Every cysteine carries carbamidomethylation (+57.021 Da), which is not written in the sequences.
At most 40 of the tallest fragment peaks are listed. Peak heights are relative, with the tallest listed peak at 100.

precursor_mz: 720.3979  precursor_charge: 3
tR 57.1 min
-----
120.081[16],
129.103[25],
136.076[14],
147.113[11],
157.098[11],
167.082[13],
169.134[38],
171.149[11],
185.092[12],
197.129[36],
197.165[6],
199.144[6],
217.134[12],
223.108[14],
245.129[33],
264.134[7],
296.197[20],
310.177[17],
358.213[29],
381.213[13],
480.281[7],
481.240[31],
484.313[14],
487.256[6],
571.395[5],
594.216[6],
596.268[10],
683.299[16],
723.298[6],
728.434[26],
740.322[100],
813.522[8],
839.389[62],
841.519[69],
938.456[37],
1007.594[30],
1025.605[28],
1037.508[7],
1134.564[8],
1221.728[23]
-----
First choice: KILEPFLPSPVVVGSDGNYK - 99%
Modified residues: none
Chemical formula: C101H159N23O29
Monoisotopic mass: 2158.1674 Da
Precursor error: +2.1 ppm
Bonds covered: 12 of 19
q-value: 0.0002
Source protein: Probable glycine dehydrogenase (decarboxylating) subunit 2 (gcvP2, S6A4C1)
Protein positions: 284-303
Precursor neutral mass: 2158.172 Da
Matched peaks: 120.081: F immonium; 129.103: y1-H2O; 136.076: Y immonium; 147.113: y1; 157.098: int(VG); 167.082: int(PS-H2O); 169.134: b3-H2O(2+); 171.149: int(VV-CO); 185.092: int(PS); 197.129: int(PV); 199.144: int(VV); 217.134: int(PF-CO); 245.129: int(PF); 296.197: int(PVV); 310.177: y2; 358.213: int(PFL); 381.213: int(PSPV); 480.281: int(PSPVV); 481.240: y4; 484.313: b4; 487.256: int(LEPF); 596.268: y5; 683.299: y6; 723.298: y7-NH3; 728.434: b6; 740.322: y7; 813.522: a7; 839.389: y8; 841.519: b7; 938.456: y9; 1007.594: b9-H2O; 1025.605: b9; 1221.728: b11

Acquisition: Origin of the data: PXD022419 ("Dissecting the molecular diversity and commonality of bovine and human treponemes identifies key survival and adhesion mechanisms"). Recorded for this sample: organism: Treponema pedis; material: cell pellet. Protease for the digest: trypsin. The spectra were recorded on Q Exactive.